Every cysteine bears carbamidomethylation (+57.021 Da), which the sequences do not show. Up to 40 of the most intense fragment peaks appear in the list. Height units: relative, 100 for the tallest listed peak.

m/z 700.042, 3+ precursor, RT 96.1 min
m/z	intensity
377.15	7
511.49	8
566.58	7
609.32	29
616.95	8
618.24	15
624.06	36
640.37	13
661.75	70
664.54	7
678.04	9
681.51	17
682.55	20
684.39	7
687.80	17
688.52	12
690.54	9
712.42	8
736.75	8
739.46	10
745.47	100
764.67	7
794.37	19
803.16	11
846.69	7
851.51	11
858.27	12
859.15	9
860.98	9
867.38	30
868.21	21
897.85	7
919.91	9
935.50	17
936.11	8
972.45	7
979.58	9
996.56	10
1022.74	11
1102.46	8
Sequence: DLK(+8.01)EDPIFK(+8.01)QEVENLEK(+8.01) [firm, 99%]
Elemental formula: C74[13C]18H148N16[15N]6O32; Calculated mass: 2097.1056 Da; Explained intensity: 54%; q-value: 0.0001; Source protein: Chromosomal replication initiator protein DnaA (dnaA, A6QD41); Residues: 432-448; Species: Staphylococcus aureus; Residues whose order the peaks leave open: P6-K9, Q10-E11, E13-N14, L15-E16
Peaks accounted for: b_5 = 609.32, y_15^3+ = 624.06, y_5 = 640.37, y_16^3+ = 661.75, y_6 = 739.46, y_12^2+ = 745.47, y_13^2+ = 803.16, b_14^2+ = 851.51, y_14^2+ = 867.38, y_15^2+ = 935.50, b_16^2+ = 972.45, y_8 = 996.56

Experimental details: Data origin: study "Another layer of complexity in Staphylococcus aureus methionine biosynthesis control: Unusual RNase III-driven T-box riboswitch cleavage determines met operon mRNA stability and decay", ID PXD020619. The sample analysed here came from Staphylococcus aureus subsp. aureus str. Newman. Digest: trypsin. The experiment used CID for fragmentation. Expect fragment mass errors of up to 0.5 m/z.